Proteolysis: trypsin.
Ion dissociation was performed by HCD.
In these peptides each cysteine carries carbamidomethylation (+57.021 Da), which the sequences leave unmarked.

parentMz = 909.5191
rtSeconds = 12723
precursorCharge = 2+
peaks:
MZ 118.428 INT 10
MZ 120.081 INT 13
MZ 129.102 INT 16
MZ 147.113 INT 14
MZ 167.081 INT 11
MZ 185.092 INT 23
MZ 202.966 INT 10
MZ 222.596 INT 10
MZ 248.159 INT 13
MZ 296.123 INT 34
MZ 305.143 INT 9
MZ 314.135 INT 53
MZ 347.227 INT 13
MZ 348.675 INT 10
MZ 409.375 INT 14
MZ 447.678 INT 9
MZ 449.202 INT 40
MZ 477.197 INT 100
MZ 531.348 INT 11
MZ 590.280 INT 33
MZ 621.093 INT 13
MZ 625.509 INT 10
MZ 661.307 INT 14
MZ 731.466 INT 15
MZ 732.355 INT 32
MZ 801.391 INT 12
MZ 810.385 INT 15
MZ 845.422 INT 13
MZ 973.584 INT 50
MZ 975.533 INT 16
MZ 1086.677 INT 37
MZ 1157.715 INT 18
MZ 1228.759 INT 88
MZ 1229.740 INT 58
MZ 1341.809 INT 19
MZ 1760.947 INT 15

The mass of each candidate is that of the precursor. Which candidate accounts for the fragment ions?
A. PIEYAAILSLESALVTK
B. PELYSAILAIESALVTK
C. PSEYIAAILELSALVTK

C, namely PSEYIAAILELSALVTK. A count of matched b and y ions gives 4 for A, 8 for B and 15 for C.

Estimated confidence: high, 99%
Labelled peaks:
ion	m/z
y1-H2O	129.10
y1	147.11
b2-H2O	167.08
b2	185.09
y2	248.16
b3-H2O	296.12
b3	314.14
y3	347.23
a4	449.20
b4	477.20
y5	531.35
b5	590.28
b6	661.31
y7	731.47
b7	732.36
y9	973.58
y10	1086.68
y11	1157.72
y12	1228.76